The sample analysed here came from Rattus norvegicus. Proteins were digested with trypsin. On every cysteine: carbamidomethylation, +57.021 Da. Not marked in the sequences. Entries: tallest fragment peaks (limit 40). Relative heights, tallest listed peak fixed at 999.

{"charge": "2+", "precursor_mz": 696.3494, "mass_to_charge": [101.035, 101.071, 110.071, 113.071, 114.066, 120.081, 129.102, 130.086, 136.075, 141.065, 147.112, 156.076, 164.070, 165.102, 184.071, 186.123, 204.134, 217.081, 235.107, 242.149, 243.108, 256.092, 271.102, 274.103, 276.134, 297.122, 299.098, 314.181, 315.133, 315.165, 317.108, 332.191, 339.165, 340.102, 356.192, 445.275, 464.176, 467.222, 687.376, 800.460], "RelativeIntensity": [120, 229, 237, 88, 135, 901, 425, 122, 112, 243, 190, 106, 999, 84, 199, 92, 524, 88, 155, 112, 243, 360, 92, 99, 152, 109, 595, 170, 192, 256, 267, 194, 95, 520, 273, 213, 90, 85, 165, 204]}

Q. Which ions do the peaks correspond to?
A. y1 (147.112) | y2 (204.134) | y3 (332.191) | y4 (445.275) | y6 (687.376) | y7 (800.460) | b1 (101.035) | b3 (317.108) | b4 (464.176) | y1-H2O (129.102) | y1-NH3 (130.086) | y2-H2O (186.123) | y3-H2O (314.181) | y3-NH3 (315.165) | b2-H2O (184.071) | b3-H2O (299.098) | TD internal (217.081) | QL internal (242.149) | NQ internal (243.108) | FQ internal (276.134) | QLN internal (356.192) | immonium Q (101.071) | immonium F (120.081)

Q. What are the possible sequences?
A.
* [+43.0058]-GTDFQLNQLQGK: 0.85

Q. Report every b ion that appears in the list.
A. b1, b3 and b4.